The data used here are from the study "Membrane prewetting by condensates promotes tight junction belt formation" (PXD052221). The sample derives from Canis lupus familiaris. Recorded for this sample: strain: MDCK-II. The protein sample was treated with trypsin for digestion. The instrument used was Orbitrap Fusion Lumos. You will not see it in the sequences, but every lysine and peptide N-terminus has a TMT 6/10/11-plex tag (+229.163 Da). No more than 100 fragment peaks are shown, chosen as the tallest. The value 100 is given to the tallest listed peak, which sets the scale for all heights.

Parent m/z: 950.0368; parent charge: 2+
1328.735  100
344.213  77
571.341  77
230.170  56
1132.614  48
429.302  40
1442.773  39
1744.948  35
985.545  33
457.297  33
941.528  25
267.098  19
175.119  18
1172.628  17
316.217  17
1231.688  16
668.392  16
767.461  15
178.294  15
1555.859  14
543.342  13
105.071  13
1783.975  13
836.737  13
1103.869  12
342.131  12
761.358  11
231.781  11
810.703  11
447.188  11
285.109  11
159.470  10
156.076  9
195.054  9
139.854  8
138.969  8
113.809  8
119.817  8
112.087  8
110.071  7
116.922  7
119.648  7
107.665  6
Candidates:
  NLNPVFGGSGPALTGLR [99%]
Mods: only the fixed ones; Molecular formula: C82[13C]4H140N23[15N]O24; Calculated monoisotopic mass: 1898.0577 Da; Mass error: +0.7 ppm; Matched intensity: 71%; Backbone bonds with an ion: 8 of 16; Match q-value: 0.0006; Protein's organism: Canis lupus; Observed mass: 1898.059 Da; Residues whose order the peaks leave open: G7-G10, P11-L16
What each peak is: 1328.735 -> y14; 344.213 -> b1; 571.341 -> b3; 230.170 -> whole tag; 1132.614 -> y12; 429.302 -> a2; 1442.773 -> y15; 985.545 -> y11; 457.297 -> b2; 941.528 -> precursor-17(2+); 175.119 -> y1; 1172.628 -> b10; 316.217 -> a1; 1231.688 -> y13; 668.392 -> b4; 767.461 -> b5; 1555.859 -> y16; 543.342 -> a3; 112.087 -> imm. R-17